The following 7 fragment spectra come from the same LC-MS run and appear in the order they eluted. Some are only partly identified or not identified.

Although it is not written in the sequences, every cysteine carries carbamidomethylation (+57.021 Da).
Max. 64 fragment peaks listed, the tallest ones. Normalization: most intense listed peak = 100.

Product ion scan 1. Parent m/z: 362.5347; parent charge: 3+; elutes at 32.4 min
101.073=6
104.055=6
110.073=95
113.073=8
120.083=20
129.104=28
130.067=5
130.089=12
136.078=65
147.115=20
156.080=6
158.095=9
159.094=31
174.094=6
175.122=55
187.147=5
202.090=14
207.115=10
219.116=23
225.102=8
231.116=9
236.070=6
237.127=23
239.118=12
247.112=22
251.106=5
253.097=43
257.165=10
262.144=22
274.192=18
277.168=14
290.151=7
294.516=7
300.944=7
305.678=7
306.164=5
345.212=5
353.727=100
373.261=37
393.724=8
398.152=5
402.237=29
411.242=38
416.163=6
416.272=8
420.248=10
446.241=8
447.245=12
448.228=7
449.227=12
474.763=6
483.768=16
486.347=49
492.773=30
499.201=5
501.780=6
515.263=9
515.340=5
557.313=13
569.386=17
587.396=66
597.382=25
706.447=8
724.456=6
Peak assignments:
110.073	immonium H
136.078	immonium Y
158.095	y1-NH3
175.122	y1
237.127	a2
239.118	HT internal
247.112	b2-H2O
257.165	y2-NH3
274.192	y2
353.727	y6-H2O++
373.261	y3
398.152	YD[-18.0106]H internal
402.237	y7-H2O++
411.242	y7++
483.768	y8-H2O++
486.347	y4
492.773	y8++
499.201	b4
569.386	y5-H2O
587.396	y5
706.447	y6-H2O
724.456	y6
Peptide call: TYD[-18.0106]HTIVVR, 0.35 / T[-18.0106]YDHTIVVR, 0.20 / TYDHT[-18.0106]IVVR, 0.20
Observed mass: 1084.582 Da

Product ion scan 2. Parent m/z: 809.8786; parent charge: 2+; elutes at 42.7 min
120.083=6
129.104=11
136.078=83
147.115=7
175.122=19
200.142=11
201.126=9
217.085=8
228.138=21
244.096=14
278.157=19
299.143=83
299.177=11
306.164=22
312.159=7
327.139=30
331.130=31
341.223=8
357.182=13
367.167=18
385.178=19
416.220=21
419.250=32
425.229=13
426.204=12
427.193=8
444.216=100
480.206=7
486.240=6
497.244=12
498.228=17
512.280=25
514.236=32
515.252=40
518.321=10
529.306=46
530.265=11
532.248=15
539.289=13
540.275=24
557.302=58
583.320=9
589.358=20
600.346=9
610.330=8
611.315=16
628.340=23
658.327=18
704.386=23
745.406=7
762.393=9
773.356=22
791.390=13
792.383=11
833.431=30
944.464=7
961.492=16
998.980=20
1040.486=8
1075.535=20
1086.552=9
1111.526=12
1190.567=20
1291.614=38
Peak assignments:
136.078	immonium Y
175.122	y1
299.143	a2
306.164	y2
327.139	b2
331.130	TDN internal
419.250	y3
518.321	y4
589.358	y5
704.386	y6
833.431	y7
944.464	y8-NH3
961.492	y8
1075.535	y9
1190.567	y10
1291.614	y11
Peptide call: YYTDNQEDAVIMR picked at isotope +1, 0.99
Mods: none; Molecular formula: C69H104N18O25S; Calculated monoisotopic mass: 1616.7141 Da; Protein: Ribosomal protein S18 alanine N-acetyltransferase (rimI, A0A2X0QX38); Organism: Brochothrix thermosphacta; Observed mass: 1617.743 Da (M+1 peak)

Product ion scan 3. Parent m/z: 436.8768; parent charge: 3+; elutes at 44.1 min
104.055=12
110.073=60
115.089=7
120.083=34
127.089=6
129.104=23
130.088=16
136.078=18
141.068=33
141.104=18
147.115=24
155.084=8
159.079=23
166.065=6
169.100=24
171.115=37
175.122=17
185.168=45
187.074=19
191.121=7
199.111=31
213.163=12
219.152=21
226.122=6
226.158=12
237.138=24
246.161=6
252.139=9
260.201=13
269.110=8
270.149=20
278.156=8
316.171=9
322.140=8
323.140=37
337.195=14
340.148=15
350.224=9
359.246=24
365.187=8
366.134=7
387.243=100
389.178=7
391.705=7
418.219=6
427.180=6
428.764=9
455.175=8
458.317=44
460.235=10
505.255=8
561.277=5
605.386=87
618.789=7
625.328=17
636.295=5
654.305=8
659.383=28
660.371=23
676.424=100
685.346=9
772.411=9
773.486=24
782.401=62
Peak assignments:
104.055	immonium M
110.073	immonium H
120.083	immonium F
129.104	y1-H2O
130.088	y1-NH3
136.078	immonium Y
147.115	y1
159.079	a2
187.074	b2
278.156	y2
340.148	AMH internal
391.705	y6++
455.175	DAMH internal
460.235	y7++
505.255	PPFY internal
561.277	y9++
618.789	y10++
636.295	PPFYM internal
654.305	p++
685.346	y5
782.401	y6
Peptide call: ADAMHPPFYMK picked at isotope +1, 0.99
Mods: none; Molecular formula: C60H86N14O15S2; Calculated monoisotopic mass: 1306.5839 Da; Observed mass: 1307.609 Da (M+1 peak)

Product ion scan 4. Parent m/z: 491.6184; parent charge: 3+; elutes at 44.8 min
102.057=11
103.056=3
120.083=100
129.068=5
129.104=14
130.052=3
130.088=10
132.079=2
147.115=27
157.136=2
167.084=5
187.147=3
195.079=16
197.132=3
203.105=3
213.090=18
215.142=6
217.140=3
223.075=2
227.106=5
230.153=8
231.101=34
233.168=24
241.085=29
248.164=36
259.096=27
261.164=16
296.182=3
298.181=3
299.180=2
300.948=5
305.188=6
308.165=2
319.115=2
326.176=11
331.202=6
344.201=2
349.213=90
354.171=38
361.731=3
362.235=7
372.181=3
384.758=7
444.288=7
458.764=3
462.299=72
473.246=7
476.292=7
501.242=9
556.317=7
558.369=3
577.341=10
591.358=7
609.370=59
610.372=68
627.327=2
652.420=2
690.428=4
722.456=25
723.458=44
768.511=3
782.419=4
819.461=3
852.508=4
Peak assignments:
102.057	immonium E
230.153	a2
458.764	y8++
476.292	y4
556.317	b5
577.341	y5
690.428	y6
782.419	b7
Peptide call: KEQGIPELTSTLR picked at isotope +1, 0.60
Observed mass: 1471.833 Da (M+1 peak)

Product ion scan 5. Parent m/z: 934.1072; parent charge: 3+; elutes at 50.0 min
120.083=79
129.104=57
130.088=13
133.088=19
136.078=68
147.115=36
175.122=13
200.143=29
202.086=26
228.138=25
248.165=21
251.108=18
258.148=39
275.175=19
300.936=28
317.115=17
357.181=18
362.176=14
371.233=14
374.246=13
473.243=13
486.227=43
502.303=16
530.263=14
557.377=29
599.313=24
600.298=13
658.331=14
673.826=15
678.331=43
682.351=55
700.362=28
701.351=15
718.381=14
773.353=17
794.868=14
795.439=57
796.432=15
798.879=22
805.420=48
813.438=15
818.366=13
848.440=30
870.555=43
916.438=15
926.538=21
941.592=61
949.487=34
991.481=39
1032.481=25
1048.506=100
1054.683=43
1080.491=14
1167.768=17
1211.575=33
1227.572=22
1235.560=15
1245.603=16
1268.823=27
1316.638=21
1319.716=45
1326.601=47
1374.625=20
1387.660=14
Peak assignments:
120.083	immonium F
129.104	y1-H2O
130.088	y1-NH3
136.078	immonium Y
147.115	y1
258.148	y2-NH3
275.175	y2
357.181	EQV internal
362.176	FVD internal
371.233	b3
374.246	y3
502.303	y4
700.362	y6-H2O
701.351	y6-NH3
718.381	y6
794.868	b14++
805.420	y7
916.438	y8-H2O
991.481	y9
1048.506	y10
1080.491	b10
1211.575	y11
1227.572	b11
1326.601	y12
1374.625	b12
Peptide call: IKEGETSYGDFFVDYGGESSEQVQK picked at isotope +1, 0.99
Mods: none; Molecular formula: C123H179N29O46; Calculated monoisotopic mass: 2798.2559 Da; Protein: Histidine phosphatase family protein (BTBSAS_20032, A0A1D2LYI1); Organism: Brochothrix thermosphacta; Observed mass: 2799.300 Da (M+1 peak)

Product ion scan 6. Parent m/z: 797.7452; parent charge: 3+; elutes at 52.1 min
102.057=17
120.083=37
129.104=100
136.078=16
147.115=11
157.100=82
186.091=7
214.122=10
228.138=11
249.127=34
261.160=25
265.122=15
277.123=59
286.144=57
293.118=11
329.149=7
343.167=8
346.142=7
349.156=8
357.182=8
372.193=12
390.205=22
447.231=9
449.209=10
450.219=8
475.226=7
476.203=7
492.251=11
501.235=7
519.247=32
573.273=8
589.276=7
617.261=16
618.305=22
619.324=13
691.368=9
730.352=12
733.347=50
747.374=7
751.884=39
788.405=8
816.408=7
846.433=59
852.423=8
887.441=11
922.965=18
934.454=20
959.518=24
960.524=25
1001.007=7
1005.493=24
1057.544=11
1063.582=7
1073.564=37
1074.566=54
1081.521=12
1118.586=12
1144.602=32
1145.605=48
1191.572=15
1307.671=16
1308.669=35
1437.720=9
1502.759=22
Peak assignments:
102.057	immonium E
120.083	immonium F
129.104	y1-H2O
136.078	immonium Y
147.115	y1
214.122	AAA internal
228.138	GVA internal
249.127	a2
277.123	b2
343.167	AAAE internal
372.193	b3-H2O
390.205	b3
447.231	b4
751.884	y13++
816.408	y14++
887.441	y16++
922.965	y17++
1001.007	y19++
1057.544	y20++
1191.572	y10
1502.759	y13
Peptide call: FELGVAAAEPTISSDDKTYTFK picked at isotope +1, 0.90
Mods: none; Molecular formula: C108H164N24O37; Calculated monoisotopic mass: 2389.1689 Da; Protein: Peptide ABC transporter substrate-binding protein (oppA, A0A1D2KMJ9); Organism: Brochothrix thermosphacta; Observed mass: 2390.214 Da (M+1 peak)

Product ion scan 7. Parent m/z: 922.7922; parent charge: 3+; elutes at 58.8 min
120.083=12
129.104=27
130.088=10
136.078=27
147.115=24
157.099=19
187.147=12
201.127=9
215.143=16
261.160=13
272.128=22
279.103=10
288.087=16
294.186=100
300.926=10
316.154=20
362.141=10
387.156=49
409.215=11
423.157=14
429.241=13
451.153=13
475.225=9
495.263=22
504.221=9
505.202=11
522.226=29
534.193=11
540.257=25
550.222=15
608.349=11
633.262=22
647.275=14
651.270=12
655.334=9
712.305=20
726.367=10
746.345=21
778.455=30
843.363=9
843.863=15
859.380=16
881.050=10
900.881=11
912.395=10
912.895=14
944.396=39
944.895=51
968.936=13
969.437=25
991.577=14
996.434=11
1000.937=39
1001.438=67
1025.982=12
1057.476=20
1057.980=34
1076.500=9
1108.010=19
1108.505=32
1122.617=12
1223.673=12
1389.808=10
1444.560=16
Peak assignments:
120.083	immonium F
129.104	y1-H2O
130.088	y1-NH3
147.115	y1
261.160	y2
495.263	y4
608.349	y5
655.334	b6
726.367	b7
778.455	y7
991.577	y9
1122.617	y10
1223.673	y11
Peptide call: AEHFGIAAEDESGDLTMNVGLLSFNK picked at isotope +1, 0.90
Mods: none; Molecular formula: C120H185N31O42S; Calculated monoisotopic mass: 2764.3014 Da; Protein: Dipeptidase PepV (CNY62_01645, A0A1D2LZC5); Organism: Brochothrix thermosphacta; Observed mass: 2765.355 Da (M+1 peak)

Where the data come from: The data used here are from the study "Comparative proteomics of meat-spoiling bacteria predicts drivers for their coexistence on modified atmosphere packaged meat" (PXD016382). Recorded for this sample: material: bacterial cells; medium: meat simulation medium; time: exponential growth phase. Cleaved with trypsin. MS instrument: Q Exactive HF-X | fragmentation: HCD.